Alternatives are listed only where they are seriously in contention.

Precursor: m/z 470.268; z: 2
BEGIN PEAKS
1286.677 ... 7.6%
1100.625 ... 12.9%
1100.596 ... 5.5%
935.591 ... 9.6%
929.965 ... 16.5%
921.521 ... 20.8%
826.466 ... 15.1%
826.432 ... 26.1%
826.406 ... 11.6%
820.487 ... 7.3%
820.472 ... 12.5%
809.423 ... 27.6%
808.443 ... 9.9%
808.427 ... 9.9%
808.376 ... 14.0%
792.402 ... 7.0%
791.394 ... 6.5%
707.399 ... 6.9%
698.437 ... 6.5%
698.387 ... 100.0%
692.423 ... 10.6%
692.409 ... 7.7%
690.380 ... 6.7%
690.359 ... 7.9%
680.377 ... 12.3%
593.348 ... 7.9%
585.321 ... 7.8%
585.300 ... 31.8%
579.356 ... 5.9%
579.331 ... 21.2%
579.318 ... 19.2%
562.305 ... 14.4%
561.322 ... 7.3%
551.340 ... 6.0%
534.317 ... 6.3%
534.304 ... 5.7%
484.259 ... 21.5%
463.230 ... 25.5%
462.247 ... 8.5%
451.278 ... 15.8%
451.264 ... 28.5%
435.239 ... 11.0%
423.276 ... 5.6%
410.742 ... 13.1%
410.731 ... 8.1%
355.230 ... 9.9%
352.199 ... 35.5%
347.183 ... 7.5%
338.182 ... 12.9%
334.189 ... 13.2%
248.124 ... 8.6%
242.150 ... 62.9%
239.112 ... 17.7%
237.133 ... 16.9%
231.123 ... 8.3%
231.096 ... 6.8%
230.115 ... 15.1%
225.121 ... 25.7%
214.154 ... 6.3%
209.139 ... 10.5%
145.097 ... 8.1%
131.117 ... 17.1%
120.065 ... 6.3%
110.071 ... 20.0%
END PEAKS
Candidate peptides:
- IQLTHVQT | probable
Mods: none; Formula: C41H70N12O13; Theoretical neutral mass: 938.5185 Da; Matched intensity: 59%
Peak assignments:
| m/z | ion |
|---|---|
| 110.071 | imm(H) |
| 120.065 | y1+ |
| 209.139 | int. HV-CO |
| 214.154 | a2+ |
| 225.121 | b2-NH3+ |
| 230.115 | y2-H2O+ |
| 231.096 | y2-NH3+ |
| 237.133 | int. HV |
| 239.112 | int. TH |
| 242.150 | b2+ |
| 248.124 | y2+ |
| 334.189 | int. LTH-H2O |
| 338.182 | int. THV |
| 352.199 | int. LTH |
| 355.230 | b3+ |
| 410.742 | b7++ |
| 451.264 | int. LTHV |
| 484.259 | y4+ |
| 585.300 | y5+ |
| 593.348 | b5+ |
| 680.377 | y6-H2O+ |
| 692.409 | b6+ |
| 698.387 | y6+ |
| 808.427 | y7-H2O+ |
| 809.423 | y7-NH3+ |
| 820.472 | b7+ |
| 826.432 | y7+ |

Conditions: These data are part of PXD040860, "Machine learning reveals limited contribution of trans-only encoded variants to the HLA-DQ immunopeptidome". In terms of species, the sample is from Homo sapiens. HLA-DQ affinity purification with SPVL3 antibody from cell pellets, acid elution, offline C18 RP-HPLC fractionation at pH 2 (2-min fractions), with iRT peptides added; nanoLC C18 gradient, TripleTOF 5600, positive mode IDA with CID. Recorded for this sample: run type: fraction series; strain: IHW09090; material: HLA-homozygous B lymphoblastoid cells; medium: RPMI with 15% fetal bovine serum and sodium pyruvate; extract: HLA-DQ-bound peptides (SPVL3 antibody affinity eluate); fraction: RP-HPLC fraction 17. Prep note: protease digestion skipped. The mass spectrometer used for acquisition was TripleTOF 5600.